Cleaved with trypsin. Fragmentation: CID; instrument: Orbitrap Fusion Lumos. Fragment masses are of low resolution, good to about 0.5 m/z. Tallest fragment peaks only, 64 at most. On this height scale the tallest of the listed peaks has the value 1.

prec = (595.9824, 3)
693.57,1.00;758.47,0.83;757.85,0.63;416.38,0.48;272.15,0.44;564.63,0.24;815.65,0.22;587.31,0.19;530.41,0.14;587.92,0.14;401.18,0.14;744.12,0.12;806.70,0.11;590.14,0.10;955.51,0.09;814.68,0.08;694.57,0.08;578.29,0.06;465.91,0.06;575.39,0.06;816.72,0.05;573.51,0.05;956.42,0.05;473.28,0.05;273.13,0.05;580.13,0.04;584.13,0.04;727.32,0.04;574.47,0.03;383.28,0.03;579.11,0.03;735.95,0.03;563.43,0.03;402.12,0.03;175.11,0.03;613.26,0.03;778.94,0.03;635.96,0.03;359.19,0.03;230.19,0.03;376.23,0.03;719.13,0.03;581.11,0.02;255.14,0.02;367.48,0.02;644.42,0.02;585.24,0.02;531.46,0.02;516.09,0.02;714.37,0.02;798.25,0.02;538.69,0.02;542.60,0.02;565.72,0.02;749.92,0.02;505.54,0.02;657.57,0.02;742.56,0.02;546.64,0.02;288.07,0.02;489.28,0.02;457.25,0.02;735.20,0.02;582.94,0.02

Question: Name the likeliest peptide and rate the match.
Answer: [TMT6plex]-EK[TMT6plex]DVENPDEPR (near certain)

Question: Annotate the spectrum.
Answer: 175.11 (y1); 272.15 (y2); 401.18 (y3); 516.09 (y4); 613.26 (y5); 727.32 (y6); 955.51 (y8); 714.37 (y10++); 359.19 (b1); 416.38 (b3++); 530.41 (b5++); 587.31 (b6++); 635.96 (b7++); 693.57 (b8++); 757.85 (b9++); 806.70 (b10++); 255.14 (y2-NH3); 383.28 (y3-H2O); 590.14 (p-H2O+++); 402.12 (y3 iso1); 956.42 (y8 iso1)

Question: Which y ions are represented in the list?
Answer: y1, y2, y3, y4, y5, y6, y8 and y10.

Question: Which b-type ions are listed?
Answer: b1, b3, b5, b6, b7, b8, b9 and b10.

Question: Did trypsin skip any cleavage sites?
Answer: 1 missed, following K2.

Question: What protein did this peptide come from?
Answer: Rab3 GTPase-activating protein non-catalytic subunit (Rab3gap2, Q5U1Z0), residues 960 to 970; it is shared, with other genes numbering 1.